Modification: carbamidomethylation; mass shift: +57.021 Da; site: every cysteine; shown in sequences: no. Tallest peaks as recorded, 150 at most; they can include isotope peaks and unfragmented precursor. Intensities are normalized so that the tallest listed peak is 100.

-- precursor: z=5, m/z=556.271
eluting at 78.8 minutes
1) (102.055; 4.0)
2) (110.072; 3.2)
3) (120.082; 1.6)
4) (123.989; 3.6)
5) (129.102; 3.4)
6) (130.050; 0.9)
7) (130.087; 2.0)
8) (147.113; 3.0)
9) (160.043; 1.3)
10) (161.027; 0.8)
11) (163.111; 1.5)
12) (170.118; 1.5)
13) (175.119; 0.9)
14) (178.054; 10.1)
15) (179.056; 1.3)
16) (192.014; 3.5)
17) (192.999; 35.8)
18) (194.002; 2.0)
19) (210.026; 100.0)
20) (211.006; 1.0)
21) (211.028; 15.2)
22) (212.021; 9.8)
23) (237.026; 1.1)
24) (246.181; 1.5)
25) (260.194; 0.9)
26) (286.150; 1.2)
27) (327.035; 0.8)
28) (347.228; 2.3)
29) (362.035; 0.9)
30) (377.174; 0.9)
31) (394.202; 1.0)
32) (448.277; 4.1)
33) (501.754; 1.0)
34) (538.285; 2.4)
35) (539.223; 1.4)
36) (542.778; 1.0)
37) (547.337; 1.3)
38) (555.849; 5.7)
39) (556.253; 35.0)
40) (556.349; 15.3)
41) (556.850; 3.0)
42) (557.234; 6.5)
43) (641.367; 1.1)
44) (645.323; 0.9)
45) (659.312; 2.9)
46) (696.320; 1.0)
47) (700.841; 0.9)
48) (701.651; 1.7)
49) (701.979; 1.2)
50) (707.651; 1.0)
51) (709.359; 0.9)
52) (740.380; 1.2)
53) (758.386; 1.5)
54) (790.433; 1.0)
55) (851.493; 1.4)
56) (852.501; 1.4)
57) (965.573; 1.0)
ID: ERPFEVKDTEEEDFHVDQVTTVK 90%
Modified residues: none
Calculated monoisotopic mass: 2776.3192 Da
Share of listed intensity explained: 13%
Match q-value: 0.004
From protein: Alpha-1-antitrypsin (SERPINA1, P01009)
Position in protein: 219-241
Neutral mass: 2776.319 Da
Peptide ends: one end was not made by the enzyme
Assignments:
102.055  a1
110.072  imm(H)
120.082  imm(F)
129.102  y1-H2O
130.087  y1-NH3
147.113  y1
246.181  y2
286.150  b2
347.228  y3
448.277  y4
542.778  b9-H2O^2+
547.337  y5
659.312  b5
700.841  y12-NH3^2+
701.651  b17^3+
701.979  b17^3+ isotope
709.359  y12^2+
740.380  b6-H2O
758.386  b6
790.433  y7

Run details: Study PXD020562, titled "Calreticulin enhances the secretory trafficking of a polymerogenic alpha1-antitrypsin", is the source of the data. The specimen is from Homo sapiens. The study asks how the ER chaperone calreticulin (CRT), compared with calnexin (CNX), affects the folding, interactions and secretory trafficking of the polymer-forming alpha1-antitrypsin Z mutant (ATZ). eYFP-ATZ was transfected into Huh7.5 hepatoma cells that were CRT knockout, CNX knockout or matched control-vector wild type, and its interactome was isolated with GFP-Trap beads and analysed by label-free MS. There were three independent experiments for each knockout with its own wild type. Sample conditions: strain: Huh7.5; material: hepatoma cells; treatment: transfected with eYFP-ATZ; extract: GFP-Trap pull-down of eYFP-ATZ. The enzyme used for digestion was trypsin. The experiment used HCD for fragmentation.